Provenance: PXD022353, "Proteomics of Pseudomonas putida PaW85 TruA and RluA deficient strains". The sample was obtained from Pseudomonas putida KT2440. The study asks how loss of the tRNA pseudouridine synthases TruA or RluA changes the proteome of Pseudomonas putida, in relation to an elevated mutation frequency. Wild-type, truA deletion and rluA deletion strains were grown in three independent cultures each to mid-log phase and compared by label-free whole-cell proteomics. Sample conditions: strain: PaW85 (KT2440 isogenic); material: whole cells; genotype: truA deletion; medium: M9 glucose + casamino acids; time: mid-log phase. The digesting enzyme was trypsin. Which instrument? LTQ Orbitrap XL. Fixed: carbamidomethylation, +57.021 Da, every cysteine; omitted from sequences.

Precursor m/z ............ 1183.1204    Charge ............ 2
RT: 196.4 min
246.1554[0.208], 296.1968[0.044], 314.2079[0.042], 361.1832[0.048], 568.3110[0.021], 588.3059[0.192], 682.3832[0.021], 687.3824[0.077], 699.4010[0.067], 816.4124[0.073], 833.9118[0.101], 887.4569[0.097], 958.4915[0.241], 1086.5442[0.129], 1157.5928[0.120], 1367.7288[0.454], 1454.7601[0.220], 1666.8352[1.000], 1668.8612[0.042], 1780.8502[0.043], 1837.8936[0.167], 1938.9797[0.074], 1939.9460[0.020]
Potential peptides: {"LISLTGNPDSPLAQAAEVNLDAR": 0.99}
Chemical formula: C101H169N29O36; Bonds covered: 16 of 22; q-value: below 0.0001; Species: Pseudomonas putida
Matched peaks:
246.1554[0.208] [y(2)], 296.1968[0.044] [b(3)-H2O], 314.2079[0.042] [b(3)], 361.1832[0.048] [y(3)], 568.3110[0.021] [unknown], 588.3059[0.192] [y(5)], 682.3832[0.021] [b(7)-NH3], 687.3824[0.077] [y(6)], 699.4010[0.067] [b(7)], 816.4124[0.073] [y(7)], 833.9118[0.101] [y(16)(2+)], 887.4569[0.097] [y(8)], 958.4915[0.241] [y(9)], 1086.5442[0.129] [y(10)], 1157.5928[0.120] [y(11)], 1367.7288[0.454] [y(13)], 1454.7601[0.220] [y(14)], 1666.8352[1.000] [y(16)], 1668.8612[0.042] [unknown], 1780.8502[0.043] [y(17)], 1837.8936[0.167] [y(18)], 1938.9797[0.074] [y(19)], 1939.9460[0.020] [unknown]